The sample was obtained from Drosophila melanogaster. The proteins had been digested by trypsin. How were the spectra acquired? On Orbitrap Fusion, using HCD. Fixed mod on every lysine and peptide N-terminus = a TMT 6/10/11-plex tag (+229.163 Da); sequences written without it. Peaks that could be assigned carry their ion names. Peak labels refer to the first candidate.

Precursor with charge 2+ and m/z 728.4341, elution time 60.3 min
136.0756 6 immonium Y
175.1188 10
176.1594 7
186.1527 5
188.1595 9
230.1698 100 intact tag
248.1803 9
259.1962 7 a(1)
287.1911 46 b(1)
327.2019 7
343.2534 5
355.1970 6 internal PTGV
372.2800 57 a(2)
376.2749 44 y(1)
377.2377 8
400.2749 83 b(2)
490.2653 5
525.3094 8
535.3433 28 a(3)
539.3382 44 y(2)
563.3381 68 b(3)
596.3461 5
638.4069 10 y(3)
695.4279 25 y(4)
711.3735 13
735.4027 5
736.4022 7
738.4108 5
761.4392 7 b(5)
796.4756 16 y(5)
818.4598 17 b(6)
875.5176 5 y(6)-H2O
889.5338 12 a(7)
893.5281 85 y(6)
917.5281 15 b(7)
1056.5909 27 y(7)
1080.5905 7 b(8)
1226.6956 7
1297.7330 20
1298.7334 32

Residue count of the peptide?
The peptide has 9 residues.

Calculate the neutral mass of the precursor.
A neutral mass of 1454.854 Da follows from (m/z − 1.00728) × 2.

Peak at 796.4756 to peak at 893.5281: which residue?
With a residue mass of 97.0528, proline (P) matches the gap of 97.0525.

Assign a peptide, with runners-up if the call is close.
1. GIYPTGVYK (prob. 99%)

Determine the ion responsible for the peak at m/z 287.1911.
The identity of the m/z 287.1911 peak is b(1): the first residue (G), charge 1+.

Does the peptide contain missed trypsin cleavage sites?
Count: 0.

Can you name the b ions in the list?
b1, b2, b3, b5, b6, b7 and b8.